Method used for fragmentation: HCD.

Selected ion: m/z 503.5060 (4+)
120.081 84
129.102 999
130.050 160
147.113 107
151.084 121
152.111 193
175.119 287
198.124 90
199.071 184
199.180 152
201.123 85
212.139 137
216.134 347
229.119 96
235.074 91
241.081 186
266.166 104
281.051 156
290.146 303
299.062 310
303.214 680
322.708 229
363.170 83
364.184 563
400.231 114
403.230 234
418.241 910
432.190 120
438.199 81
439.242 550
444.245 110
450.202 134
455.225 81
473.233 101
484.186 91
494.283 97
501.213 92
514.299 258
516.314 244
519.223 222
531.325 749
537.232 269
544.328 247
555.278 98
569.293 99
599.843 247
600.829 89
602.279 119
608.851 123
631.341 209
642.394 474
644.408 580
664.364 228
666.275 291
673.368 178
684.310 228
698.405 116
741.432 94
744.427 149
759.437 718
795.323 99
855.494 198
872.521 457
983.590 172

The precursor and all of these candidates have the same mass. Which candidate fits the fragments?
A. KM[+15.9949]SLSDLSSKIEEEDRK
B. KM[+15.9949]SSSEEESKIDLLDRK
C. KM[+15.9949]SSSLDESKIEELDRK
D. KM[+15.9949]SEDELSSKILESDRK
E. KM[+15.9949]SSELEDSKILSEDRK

B - KM[+15.9949]SSSEEESKIDLLDRK. b and y ion matches: 5 for A, 19 for B, 9 for C, 5 for D and 6 for E.

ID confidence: 99%
Annotation: 129.102 y1-H2O | 147.113 y1 | 152.111 y2²⁺ | 198.124 SK-H2O internal | 201.123 ID-CO internal | 212.139 b2-CH4SO | 216.134 SK internal | 229.119 ID internal | 235.074 M[+15.9949]S internal | 266.166 y4²⁺ | 303.214 y2 | 322.708 y5²⁺ | 363.170 b3 | 400.231 y3-H2O | 418.241 y3 | 432.190 b4-H2O | 444.245 SKID internal | 450.202 b4 | 473.233 b5-CH4SO | 514.299 y4-NH3 | 519.223 b5-H2O | 531.325 y4 | 537.232 b5 | 544.328 y9²⁺ | 599.843 y10-H2O²⁺ | 602.279 b6-CH4SO | 608.851 y10²⁺ | 644.408 y5 | 664.364 y11-H2O²⁺ | 666.275 b6 | 673.368 y11²⁺ | 684.310 b12²⁺ | 741.432 y6-H2O | 759.437 y6 | 795.323 b7 | 855.494 y7-NH3 | 872.521 y7 | 983.590 y8-NH3